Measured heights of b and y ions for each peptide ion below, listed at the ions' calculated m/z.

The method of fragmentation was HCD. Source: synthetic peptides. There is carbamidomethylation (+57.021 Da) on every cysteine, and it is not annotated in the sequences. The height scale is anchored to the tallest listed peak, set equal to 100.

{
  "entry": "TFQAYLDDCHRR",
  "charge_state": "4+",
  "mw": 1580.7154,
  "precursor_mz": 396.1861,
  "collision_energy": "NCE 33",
  "Mz": [175.119, 314.658, 429.685, 486.227, 372.172, 377.182, 249.123, 448.219, 611.282, 567.759, 234.643, 603.278],
  "abundance": [100, 73, 68, 58, 58, 32, 21, 20, 9, 8, 4, 3],
  "ion": ["y1", "y4²⁺", "y6²⁺", "y7²⁺", "y5²⁺", "b3", "b2", "b4", "b5", "y8²⁺", "y3²⁺", "y9²⁺"]
}

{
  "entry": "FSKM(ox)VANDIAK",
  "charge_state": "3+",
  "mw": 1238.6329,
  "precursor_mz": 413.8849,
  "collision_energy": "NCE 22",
  "Mz": [546.790, 560.304, 503.273, 631.341, 609.307, 446.261, 340.675, 331.234, 218.150, 455.210, 305.157, 147.113, 877.445, 730.409, 235.108, 510.238, 680.344, 909.413, 316.174, 363.203, 280.656, 397.697, 255.623, 511.752, 439.226],
  "abundance": [100, 86, 27, 23, 18, 16, 13, 12, 12, 11, 10, 8, 7, 6, 5, 5, 5, 4, 3, 3, 3, 2, 2, 1, 1],
  "ion": ["y10²⁺", "y5", "y9²⁺", "y6", "b5", "y4", "b6²⁺", "y3", "y2", "b8²⁺", "b5²⁺", "y1", "y8", "y7", "b2", "b4", "b6", "b8", "y6²⁺", "b3", "y5²⁺", "b7²⁺", "b4²⁺", "b9²⁺", "y8²⁺"]
}

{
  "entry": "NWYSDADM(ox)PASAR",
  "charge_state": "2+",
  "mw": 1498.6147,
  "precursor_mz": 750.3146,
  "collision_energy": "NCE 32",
  "Mz": [1036.436, 301.130, 1199.500, 501.278, 464.193, 648.313, 949.404, 175.119, 834.377, 763.340, 333.188, 246.156],
  "abundance": [100, 65, 61, 57, 53, 34, 29, 27, 25, 23, 18, 9],
  "ion": ["y10", "b2", "y11", "y5", "b3", "y6", "y9", "y1", "y8", "y7", "y3", "y2"]
}

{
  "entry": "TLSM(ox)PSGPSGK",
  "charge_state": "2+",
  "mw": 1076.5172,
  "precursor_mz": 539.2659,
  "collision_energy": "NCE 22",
  "Mz": [432.200, 863.393, 629.325, 215.139, 449.206, 776.361, 302.171, 488.742, 445.241, 388.684, 532.273, 204.134, 388.219, 633.291, 874.398, 690.313, 147.113, 315.166, 291.166, 546.259, 931.419, 976.477, 787.365],
  "abundance": [100, 97, 94, 60, 24, 14, 11, 10, 5, 4, 3, 3, 2, 2, 2, 1, 1, 1, 1, 1, 1, 1, 1],
  "ion": ["y9²⁺", "y9", "y7", "b2", "b4", "y8", "b3", "y10²⁺", "y5", "y8²⁺", "y6", "y2", "y4", "b6", "b9", "b7", "y1", "y7²⁺", "y3", "b5", "b10", "y10", "b8"]
}

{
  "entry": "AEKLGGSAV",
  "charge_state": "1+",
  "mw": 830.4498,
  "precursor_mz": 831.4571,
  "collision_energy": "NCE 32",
  "Mz": [442.266, 631.377, 499.287, 714.378, 329.182, 643.341, 556.309, 503.282, 201.087, 760.420, 390.198, 189.123, 276.155],
  "abundance": [100, 44, 29, 27, 26, 25, 20, 19, 8, 4, 3, 2, 1],
  "ion": ["b4", "y7", "b5", "b8", "b3", "b7", "b6", "y6", "b2", "y8", "y5", "y2", "y3"]
}